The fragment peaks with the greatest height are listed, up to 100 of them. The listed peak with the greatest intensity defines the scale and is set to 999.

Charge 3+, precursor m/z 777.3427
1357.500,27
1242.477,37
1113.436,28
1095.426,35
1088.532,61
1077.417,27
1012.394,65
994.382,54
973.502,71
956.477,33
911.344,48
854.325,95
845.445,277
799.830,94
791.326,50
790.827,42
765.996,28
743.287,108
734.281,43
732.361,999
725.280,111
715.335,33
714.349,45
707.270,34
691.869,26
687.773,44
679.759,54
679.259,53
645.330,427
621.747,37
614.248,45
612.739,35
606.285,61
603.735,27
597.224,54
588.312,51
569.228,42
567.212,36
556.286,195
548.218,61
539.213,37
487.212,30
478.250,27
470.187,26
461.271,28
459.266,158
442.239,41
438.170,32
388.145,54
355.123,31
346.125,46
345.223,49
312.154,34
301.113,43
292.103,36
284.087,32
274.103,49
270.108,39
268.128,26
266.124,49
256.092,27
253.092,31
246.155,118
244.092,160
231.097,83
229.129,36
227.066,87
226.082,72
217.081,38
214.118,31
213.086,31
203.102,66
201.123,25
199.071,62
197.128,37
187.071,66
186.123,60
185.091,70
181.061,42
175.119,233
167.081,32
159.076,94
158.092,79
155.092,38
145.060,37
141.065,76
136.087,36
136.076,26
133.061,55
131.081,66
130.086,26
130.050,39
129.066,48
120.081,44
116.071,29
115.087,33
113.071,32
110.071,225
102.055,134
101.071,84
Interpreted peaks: 732.36 y7, 645.33 y6, 845.45 y8, 175.12 y1, 110.07 immonium H, 244.09 DQ internal, 459.27 y4, 102.06 immonium E, 246.16 y2, 725.28 b7, 743.29 b14++, 854.33 b8, 159.08 b2, 799.83 b15++, 101.07 immonium Q, 231.10 TE internal, 158.09 y1-NH3, 141.07 b2-H2O, 973.50 y9, 185.09 TT-H2O internal, 187.07 EG internal, 203.10 TT internal, 131.08 a2, 1012.39 b10, 199.07 SE-H2O internal, 1088.53 y10, 548.22 b11-H2O++, 186.12 NV-CO internal, 597.22 b6, 388.15 SGEN internal, 679.76 b13++ 13C, 994.38 b10-H2O, 679.26 b13++, 588.31 y5, 791.33 b15-H2O++ 13C, 274.10 SEG internal, 266.12 HQ internal, 345.22 y3, 911.34 b9, 346.13 TED internal, 714.35 y7-H2O, 734.28 b14-H2O++, 301.11 GEN internal, 569.23 a6, 790.83 b15-H2O++, 442.24 y4-NH3, 270.11 b3-H2O, 217.08 SE internal, 621.75 b12++, 145.06 SG internal, 1242.48 b12, 229.13 y2-NH3, 612.74 b12-H2O++, 1095.43 b11-H2O, 707.27 b7-H2O, 956.48 y9-NH3, 715.34 y7-NH3, 438.17 GDHQ internal, 214.12 NV internal, 213.09 TE-H2O internal, 253.09 DH internal, 1113.44 b11, 1357.50 b13, 478.25 y9-H2O++, 256.09 SEG-H2O internal, 201.12 LS internal
Plausible peptides:
1. ASEGDHQEGTTEDQLSGENVAR, probability 0.99
Mods: none
Formula: C91H144N30O42
Theoretical neutral mass: 2329.0054 Da
Intensity explained: 80%
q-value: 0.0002
Neutral mass: 2329.006 Da

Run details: Organism(s): Brugia malayi. Sample details: material: microfilariae; time: microfilariae; treatment: PNGase F deglycosylation in 18O water; extract: total tryptic peptides (no enrichment). Protease for the digest: trypsin. Data were collected with HCD fragmentation on Q Exactive.